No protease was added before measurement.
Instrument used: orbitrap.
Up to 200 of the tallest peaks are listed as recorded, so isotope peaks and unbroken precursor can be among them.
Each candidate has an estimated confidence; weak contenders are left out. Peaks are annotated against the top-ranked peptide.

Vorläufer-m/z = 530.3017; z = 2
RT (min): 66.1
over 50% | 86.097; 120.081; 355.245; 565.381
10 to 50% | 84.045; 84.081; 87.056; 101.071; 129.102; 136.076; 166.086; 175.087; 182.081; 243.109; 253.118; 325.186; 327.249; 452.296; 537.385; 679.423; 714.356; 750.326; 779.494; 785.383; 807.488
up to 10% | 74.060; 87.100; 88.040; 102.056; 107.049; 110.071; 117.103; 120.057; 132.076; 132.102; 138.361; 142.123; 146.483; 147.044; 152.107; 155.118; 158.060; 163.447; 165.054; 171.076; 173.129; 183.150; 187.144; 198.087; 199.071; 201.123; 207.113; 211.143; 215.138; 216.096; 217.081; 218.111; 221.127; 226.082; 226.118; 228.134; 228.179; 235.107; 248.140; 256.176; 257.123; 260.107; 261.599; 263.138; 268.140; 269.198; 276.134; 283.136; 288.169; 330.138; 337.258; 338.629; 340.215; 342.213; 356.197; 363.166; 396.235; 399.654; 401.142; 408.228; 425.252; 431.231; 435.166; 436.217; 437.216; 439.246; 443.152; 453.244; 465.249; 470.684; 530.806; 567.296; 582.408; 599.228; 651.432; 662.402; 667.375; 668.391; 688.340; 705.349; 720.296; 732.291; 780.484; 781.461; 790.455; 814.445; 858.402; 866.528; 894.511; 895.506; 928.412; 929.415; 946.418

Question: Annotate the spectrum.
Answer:
166.086  y1 +F
253.118  y2 +S
705.349  y6
256.176  b2 +RV
355.245  b3 +V
452.296  b4 +P
565.381  b5 +L
679.423  b6 +N
340.215  b6^2
807.488  b7 +Q
894.511  b8 +S
235.107  y2-H2O
363.166  y3-H2O
662.402  b6-NH3
790.455  b7-NH3
439.246  b8-NH3^2
228.179  a2
327.249  a3
537.385  a5
651.432  a6
183.150  internal PL-CO
198.087  internal QS-H2O
211.143  internal PL
216.096  internal QS
228.134  internal LN
243.109  internal NQ
325.186  internal PLN
330.138  internal NQS
453.244  internal PLNQ
84.045  imm Q-NH3
86.097  imm L/I
87.056  imm N
101.071  imm Q
120.081  imm F
87.100  imm L/I M+1

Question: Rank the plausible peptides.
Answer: RVVPLNQSF
Confidence: 99%

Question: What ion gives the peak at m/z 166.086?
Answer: Assignment for m/z 166.086: y1, i.e. the last residue (F), charge 1+.

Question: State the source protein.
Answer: Calpain-14 (CAPN14, A8MX76), residues 119 to 127; number of other genes with the same peptide: 1.

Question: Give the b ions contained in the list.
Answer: b2, b3, b4, b5, b6, b7 and b8.

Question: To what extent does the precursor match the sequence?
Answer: The theoretical m/z is 530.3009, which gives an error of +1.5 ppm.